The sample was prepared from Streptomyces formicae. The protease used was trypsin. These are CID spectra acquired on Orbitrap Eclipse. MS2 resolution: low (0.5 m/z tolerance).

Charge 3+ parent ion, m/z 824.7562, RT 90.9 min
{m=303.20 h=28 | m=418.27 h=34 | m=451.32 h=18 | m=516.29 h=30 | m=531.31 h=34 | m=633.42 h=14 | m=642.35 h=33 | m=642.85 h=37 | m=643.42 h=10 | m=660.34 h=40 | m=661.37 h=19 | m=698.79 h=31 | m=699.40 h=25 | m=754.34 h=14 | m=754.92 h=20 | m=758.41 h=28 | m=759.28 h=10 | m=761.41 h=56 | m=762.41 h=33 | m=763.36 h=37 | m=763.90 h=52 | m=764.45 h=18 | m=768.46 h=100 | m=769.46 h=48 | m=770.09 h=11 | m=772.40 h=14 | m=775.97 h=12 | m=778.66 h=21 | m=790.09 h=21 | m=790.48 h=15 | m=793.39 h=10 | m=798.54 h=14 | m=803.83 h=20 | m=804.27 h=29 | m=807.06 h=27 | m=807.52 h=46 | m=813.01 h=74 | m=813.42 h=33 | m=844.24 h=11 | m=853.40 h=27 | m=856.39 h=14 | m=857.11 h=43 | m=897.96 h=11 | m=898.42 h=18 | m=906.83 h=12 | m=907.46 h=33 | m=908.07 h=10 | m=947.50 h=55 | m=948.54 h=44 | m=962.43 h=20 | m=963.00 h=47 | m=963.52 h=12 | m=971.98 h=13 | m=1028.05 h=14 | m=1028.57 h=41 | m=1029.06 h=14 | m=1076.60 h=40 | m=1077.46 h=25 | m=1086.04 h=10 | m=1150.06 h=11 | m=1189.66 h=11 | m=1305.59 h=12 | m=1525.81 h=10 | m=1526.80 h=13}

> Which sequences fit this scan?
1. M(ox)STK(tmtpro)PTTTDLEWTELDQR, 90%

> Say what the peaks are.
ion	m/z
b4	768.46
y6	761.41
y7	947.50
b4 isotope	769.46
y5	660.34
y8	1076.60
b11^2+	763.36
y4	531.31
y3	418.27
y6 isotope	762.41
b9^2+	642.35
b10^2+	698.79
y13^2+	804.27
y2	303.20
y14^2+	853.40
y8 isotope	1077.46
y5 isotope	661.37
b15^2+	1028.05
b12^2+	856.39
y12^2+ or b11-H2O^2+	754.34
b9-H2O^2+	633.42
y17^3+	775.97
b13^2+	906.83
y9	1189.66
b17^2+	1150.06
b13-H2O^2+	897.96
b11	1525.81